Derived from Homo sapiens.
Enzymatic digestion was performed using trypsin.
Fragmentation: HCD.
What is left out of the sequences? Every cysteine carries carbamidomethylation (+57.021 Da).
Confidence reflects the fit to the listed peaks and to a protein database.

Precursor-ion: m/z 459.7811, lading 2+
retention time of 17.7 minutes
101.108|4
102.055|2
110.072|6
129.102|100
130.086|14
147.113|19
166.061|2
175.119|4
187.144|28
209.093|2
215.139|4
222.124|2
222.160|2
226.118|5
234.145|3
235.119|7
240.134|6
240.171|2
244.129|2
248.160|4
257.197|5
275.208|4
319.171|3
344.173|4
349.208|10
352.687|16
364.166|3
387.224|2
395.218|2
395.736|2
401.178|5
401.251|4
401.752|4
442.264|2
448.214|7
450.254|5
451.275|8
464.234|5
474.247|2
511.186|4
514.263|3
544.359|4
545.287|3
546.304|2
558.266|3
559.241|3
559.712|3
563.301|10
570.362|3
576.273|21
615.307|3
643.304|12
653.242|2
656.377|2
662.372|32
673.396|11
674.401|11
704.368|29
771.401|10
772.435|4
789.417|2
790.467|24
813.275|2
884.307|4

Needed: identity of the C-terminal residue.
Lysine, i.e. K.

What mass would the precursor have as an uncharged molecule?
That works out to 917.548 Da: (m/z − 1.00728) × 2.

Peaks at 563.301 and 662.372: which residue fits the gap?
Measured gap 99.071 versus residue mass 99.068: a match to valine (V).

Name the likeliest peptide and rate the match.
KKVVDTTK
P(correct): 0.99
Close rivals: -

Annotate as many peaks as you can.
147.113 is y1 | 248.160 is y2 | 349.208 is y3 | 464.234 is y4 | 563.301 is y5 | 662.372 is y6 | 790.467 is y7 | 395.736 is y7^2+ | 257.197 is b2 | 570.362 is b5 | 129.102 is y1-18 | 130.086 is y1-17 | 545.287 is y5-18 | 387.224 is y7-17^2+ | 240.171 is b2-17 | 101.108 is a1 | 451.275 is precursor-17^2+ | 442.264 is KVVD internal

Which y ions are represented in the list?
y1, y2, y3, y4, y5, y6 and y7.

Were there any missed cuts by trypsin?
n = 2; after K1 and K2.

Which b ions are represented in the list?
b2 and b5.

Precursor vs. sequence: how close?
The theoretical value, m/z 459.7846, yields a relative error of -7.5 ppm.